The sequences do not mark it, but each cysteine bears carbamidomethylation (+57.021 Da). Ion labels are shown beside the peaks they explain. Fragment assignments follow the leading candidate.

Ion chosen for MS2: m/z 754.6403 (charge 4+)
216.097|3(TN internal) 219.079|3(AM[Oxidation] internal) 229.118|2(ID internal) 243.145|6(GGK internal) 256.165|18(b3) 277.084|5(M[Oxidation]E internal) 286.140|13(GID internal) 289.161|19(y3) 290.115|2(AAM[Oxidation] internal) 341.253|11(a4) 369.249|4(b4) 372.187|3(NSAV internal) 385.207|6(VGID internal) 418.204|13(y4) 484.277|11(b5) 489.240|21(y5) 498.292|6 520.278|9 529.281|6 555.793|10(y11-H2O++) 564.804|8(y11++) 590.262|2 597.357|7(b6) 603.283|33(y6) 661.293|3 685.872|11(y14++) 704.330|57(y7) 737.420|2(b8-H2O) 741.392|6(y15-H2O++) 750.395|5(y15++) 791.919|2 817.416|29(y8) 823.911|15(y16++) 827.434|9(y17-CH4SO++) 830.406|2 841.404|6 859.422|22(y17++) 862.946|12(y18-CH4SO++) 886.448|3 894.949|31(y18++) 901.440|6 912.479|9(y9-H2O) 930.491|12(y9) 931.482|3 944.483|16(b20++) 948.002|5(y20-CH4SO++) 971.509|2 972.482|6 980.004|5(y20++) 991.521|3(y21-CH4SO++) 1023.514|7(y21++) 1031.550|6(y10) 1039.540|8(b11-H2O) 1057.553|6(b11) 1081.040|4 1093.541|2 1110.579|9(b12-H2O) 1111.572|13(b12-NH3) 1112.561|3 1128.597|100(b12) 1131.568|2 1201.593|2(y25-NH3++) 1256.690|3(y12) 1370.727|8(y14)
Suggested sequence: VVGIDLGTTNSAVAAM[Oxidation]EGGKPTIITNAEGGR (confidence 99%)
Modifications: oxidation on M16
Formula: C126H215N37O46S
Calculated monoisotopic mass: 3014.5343 Da
Neutral mass: 3014.532 Da
Residues the ladder does not order: V1-G3, G7-N10, G29-R31

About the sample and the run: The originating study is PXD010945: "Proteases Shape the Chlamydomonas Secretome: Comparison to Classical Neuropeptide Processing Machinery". Origin (species): Chlamydomonas reinhardtii. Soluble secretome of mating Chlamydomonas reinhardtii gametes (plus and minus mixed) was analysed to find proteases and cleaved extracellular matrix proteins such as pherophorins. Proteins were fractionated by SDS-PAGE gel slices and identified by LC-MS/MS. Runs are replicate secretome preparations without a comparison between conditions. Sample conditions: material: soluble secretome of mating gametes; extract: SDS-PAGE gel slice, tryptic digest. Proteolytic enzyme: trypsin. Spectra were acquired on Orbitrap Fusion.